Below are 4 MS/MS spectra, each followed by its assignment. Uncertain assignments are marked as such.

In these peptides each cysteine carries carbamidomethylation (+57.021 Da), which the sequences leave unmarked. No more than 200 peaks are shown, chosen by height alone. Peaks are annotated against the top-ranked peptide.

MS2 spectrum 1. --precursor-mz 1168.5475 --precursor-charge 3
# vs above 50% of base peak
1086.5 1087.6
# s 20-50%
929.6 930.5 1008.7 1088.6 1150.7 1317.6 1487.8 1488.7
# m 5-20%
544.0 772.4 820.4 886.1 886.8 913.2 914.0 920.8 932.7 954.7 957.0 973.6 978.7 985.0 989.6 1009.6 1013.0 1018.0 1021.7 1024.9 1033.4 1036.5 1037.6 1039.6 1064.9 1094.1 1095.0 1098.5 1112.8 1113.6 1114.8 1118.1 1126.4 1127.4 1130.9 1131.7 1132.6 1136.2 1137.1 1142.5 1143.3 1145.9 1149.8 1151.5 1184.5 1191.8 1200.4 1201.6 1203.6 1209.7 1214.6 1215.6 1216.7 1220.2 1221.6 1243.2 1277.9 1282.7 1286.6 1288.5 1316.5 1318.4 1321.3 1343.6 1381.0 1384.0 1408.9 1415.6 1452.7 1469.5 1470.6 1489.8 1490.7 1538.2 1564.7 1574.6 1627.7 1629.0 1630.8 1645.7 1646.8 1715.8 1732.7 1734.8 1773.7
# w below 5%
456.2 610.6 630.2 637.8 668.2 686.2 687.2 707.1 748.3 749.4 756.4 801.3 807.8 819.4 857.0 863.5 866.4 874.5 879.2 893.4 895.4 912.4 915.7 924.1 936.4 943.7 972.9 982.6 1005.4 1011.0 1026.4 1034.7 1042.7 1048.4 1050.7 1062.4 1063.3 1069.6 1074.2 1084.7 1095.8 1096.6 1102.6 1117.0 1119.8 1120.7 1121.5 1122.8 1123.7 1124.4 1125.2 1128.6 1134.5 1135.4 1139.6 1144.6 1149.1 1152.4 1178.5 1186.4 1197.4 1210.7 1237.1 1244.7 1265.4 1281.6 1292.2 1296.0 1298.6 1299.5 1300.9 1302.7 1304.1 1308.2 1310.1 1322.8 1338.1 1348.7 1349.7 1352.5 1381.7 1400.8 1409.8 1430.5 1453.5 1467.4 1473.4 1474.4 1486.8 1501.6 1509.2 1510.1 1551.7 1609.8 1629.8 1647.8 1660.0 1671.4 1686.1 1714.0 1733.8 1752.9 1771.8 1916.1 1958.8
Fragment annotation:
m/z 748.3: y8
m/z 819.4: y9
m/z 1086.5: y12
m/z 544.0: y12^2
m/z 1215.6: y13
m/z 1316.5: y14
m/z 1415.6: y15
m/z 886.1: y18^2
m/z 929.6: y19^2
m/z 1008.7: y21^2
m/z 1243.2: y26^2
m/z 686.2: b7
m/z 1317.6: b14
m/z 1487.8: b16
m/z 1574.6: b17
m/z 1645.7: b18
m/z 1732.7: b19
m/z 1958.8: b21
m/z 1298.6: y14-18
m/z 1113.6: b12-18
m/z 1286.6: y27^2 or b27^2
m/z 1087.6: y12 M+1
m/z 1114.8: b12-18 M+1
m/z 1216.7: y13 M+1
m/z 1299.5: y14-18 M+1
m/z 1318.4: b14 M+1
m/z 1488.7: b16 M+1
m/z 1646.8: b18 M+1
m/z 1733.8: b19 M+1
Rank 1: SAQAAEQGTSSIADGLSASPEEVTEPGIADGSSASPK selected as M+1 90%
Modifications: none
Elemental formula: C143H232N40O62
Explained intensity: 35%
Taxon: Ceratopteris richardii
Neutral mass: 3502.621 Da (M+1 peak)

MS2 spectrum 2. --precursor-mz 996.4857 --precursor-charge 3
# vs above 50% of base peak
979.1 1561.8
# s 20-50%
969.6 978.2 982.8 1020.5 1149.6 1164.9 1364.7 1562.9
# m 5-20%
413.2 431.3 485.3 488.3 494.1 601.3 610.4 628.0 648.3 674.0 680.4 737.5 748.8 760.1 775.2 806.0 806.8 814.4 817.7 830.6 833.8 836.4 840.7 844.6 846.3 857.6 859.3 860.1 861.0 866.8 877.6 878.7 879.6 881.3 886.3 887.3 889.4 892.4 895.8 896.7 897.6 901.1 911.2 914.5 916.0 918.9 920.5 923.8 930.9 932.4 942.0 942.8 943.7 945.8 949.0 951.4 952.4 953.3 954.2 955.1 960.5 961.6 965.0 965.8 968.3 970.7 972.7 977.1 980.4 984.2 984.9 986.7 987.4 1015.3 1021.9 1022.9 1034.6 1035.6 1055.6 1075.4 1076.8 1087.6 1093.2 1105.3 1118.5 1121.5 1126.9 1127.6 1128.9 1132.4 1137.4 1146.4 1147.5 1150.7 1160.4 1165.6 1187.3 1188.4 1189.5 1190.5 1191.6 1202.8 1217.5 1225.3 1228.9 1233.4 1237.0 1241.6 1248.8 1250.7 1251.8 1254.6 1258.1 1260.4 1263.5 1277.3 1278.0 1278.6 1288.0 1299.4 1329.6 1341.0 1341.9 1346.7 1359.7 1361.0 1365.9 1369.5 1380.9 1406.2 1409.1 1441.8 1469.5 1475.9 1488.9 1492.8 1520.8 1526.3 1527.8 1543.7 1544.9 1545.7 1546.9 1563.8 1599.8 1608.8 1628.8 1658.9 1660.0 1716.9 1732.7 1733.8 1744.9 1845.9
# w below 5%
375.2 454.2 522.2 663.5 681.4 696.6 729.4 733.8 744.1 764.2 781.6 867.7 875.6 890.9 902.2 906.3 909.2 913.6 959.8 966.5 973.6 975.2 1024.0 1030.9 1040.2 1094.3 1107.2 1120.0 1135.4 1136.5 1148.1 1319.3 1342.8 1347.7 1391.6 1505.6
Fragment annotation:
m/z 877.6: y9
m/z 1359.7: y14
m/z 1488.9: y15
m/z 1658.9: y17
m/z 887.3: y18^2
m/z 951.4: y19^2
m/z 1237.0: y24^2
m/z 1441.8: b13
m/z 814.4: b15^2
m/z 1055.6: b20^2
m/z 1105.3: b21^2
m/z 680.4: y14^2 or y20^3
Rank 1: GNEITFGQTHENLGEPSANIVASVEGSTK selected as M+1 55%
Neutral mass: 2986.435 Da (M+1 peak)

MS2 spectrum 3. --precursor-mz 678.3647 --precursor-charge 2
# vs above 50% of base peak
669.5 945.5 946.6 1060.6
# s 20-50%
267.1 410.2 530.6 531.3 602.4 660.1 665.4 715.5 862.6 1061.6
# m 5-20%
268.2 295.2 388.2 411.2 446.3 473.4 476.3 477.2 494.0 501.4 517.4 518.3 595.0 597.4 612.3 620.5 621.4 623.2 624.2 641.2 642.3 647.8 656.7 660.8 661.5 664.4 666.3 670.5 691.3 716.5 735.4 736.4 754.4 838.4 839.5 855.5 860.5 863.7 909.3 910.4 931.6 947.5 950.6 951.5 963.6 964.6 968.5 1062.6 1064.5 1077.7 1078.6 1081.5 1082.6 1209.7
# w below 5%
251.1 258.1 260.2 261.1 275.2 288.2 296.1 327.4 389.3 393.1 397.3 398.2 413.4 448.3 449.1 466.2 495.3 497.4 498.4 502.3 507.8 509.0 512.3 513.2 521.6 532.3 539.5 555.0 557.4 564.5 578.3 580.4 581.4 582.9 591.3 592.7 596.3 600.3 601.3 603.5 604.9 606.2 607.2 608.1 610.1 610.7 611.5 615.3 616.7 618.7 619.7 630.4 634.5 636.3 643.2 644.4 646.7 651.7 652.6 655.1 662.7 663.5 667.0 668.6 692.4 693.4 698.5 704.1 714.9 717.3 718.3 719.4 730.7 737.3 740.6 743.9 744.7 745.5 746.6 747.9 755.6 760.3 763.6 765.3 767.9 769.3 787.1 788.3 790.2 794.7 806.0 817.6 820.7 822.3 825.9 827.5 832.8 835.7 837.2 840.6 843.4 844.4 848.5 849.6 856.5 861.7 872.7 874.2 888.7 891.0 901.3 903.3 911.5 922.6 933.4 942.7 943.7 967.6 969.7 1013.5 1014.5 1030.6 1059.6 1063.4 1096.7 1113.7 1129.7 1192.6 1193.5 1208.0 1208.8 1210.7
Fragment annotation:
m/z 275.2: y2
m/z 388.2: y3
m/z 501.4: y4
m/z 602.4: y5
m/z 715.5: y6
m/z 862.6: y7
m/z 963.6: y8
m/z 1078.6: y9
m/z 393.1: b3
m/z 641.2: b5
m/z 754.4: b6
m/z 855.5: b7
m/z 968.5: b8
m/z 1081.5: b9
m/z 1209.7: b10
m/z 258.1: y2-17
m/z 476.3: b4-18
m/z 623.2: b5-18
m/z 736.4: b6-18
m/z 838.4: b7-17
m/z 1064.5: b9-17
m/z 669.5: p-18^2
m/z 389.3: y3 M+1
m/z 502.3: y4 M+1
m/z 603.5: y5 M+1
m/z 624.2: b5-18 M+1
m/z 642.3: b5 M+1
m/z 716.5: y6 M+1
m/z 755.6: b6 M+1
m/z 856.5: b7 M+1
m/z 863.7: y7 M+1
m/z 964.6: y8 M+1
m/z 969.7: b8 M+1
m/z 1082.6: b9 M+1
m/z 1210.7: b10 M+1
Rank 1: NYN(deam)TFLTLIQK 75% or N(deam)YNTFLTLIQK 20%
Taxon: Ceratopteris richardii
Neutral mass: 1354.715 Da

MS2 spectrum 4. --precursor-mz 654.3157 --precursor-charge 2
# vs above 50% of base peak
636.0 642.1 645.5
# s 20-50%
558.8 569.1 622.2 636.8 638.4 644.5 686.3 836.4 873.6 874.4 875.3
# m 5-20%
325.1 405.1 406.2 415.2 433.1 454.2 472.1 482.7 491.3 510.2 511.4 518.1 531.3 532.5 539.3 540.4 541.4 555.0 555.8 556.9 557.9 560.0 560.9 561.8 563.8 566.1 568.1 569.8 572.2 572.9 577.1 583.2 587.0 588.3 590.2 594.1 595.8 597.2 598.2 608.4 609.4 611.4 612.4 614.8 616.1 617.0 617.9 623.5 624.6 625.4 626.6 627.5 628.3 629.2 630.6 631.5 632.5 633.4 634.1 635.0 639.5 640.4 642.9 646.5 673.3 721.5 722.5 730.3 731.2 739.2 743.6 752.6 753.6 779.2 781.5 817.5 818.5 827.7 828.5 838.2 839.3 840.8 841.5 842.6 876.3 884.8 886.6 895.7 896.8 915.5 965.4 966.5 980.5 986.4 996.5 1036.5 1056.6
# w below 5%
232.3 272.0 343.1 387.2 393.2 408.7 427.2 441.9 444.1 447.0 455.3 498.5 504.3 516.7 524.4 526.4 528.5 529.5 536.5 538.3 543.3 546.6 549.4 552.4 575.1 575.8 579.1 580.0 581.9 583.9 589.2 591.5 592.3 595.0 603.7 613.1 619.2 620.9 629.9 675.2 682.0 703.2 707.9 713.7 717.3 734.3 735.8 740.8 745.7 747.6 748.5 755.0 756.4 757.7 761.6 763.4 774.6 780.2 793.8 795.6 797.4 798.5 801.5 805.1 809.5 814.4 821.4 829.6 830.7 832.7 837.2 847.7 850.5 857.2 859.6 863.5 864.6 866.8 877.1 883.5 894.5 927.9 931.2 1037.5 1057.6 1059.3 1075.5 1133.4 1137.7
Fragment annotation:
m/z 393.2: y3
m/z 622.2: y5
m/z 721.5: y6
m/z 836.4: y7
m/z 965.4: y8
m/z 1036.5: y9
m/z 343.1: b4
m/z 472.1: b5
m/z 686.3: b7
m/z 915.5: b9
m/z 986.4: b10
m/z 1133.4: b11
m/z 325.1: b4-18
m/z 454.2: b5-18
m/z 645.5: p-18^2
m/z 722.5: y6 M+1
m/z 837.2: y7 M+1
m/z 966.5: y8 M+1
m/z 1037.5: y9 M+1
Rank 1: GITAEDVNN(deam)AFR 80% or GITAEDVN(deam)NAFR 20%
Taxon: Ceratopteris richardii
Neutral mass: 1306.617 Da

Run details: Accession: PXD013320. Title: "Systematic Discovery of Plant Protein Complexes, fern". The origin of the sample is Ceratopteris richardii. Digested with trypsin. Which instrument? Orbitrap Fusion. Fragment masses are of low resolution, good to about 0.5 m/z.